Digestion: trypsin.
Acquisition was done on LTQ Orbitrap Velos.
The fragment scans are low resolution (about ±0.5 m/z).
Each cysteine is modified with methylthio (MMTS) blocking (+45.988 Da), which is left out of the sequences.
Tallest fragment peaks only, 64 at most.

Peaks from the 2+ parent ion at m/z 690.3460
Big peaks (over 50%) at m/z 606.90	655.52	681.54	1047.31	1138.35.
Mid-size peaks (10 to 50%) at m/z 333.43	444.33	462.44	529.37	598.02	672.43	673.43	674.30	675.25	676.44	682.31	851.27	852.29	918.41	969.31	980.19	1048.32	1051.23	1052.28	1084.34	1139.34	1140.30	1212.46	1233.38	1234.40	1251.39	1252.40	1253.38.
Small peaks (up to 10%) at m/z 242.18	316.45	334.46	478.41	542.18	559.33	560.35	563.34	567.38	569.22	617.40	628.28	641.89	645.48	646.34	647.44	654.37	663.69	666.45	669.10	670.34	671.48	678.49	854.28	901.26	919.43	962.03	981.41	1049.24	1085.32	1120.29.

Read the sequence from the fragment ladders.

Since the precursor at m/z 690.3460 has charge 2+, its neutral mass is 1378.677 Da.

Start at 19.018 (water plus a proton) and follow the y series from the C-terminus:
y? 851.27: +832.25 = a gap of unknown composition
y? 980.19: +128.92 = E
y? 1051.23: +71.04 = A
y? 1138.35: +87.12 = S
y? 1251.39: +113.04 = L/I
Subtracting the last y ion from MH+: 128.29 = K/Q

b series, N-terminal residue first, counted from a proton (1.007):
b2 242.18: +241.17 = a gap, perhaps K/Q + L/I
b? 529.37: +287.19 = a gap, perhaps M + R, or T + W
b? 918.41: +389.04 = a gap of unknown composition
b? 1047.31: +128.90 = E
b? 1233.38: +186.07 = W
MH+ less water exceeds the last b ion by 128.29, corresponding to K/Q

These singly charged ions give only part of the sequence: (K/Q)LSAE(389.04 Da)EW(K/Q). I and L are not distinguished.

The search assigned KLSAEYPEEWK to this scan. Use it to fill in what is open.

Gap 389.04 -> YPE (389.159)
Peptide mass: 1378.677 Da (calculated).

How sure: 0.99
Assignments:
y6	851.27
y7	980.19
y8	1051.23
y9	1138.35
y10	1251.39
b2	242.18
b5	529.37
b8	918.41
b9	1047.31
b10	1233.38
y9-18	1120.29
b8-17	901.26
precursor-18^2	681.54
y6 M+1	852.29
b8 M+1	919.43
b9 M+1	1048.32
y8 M+1	1052.28
y9 M+1	1139.34
b10 M+1	1234.40
y10 M+1	1252.40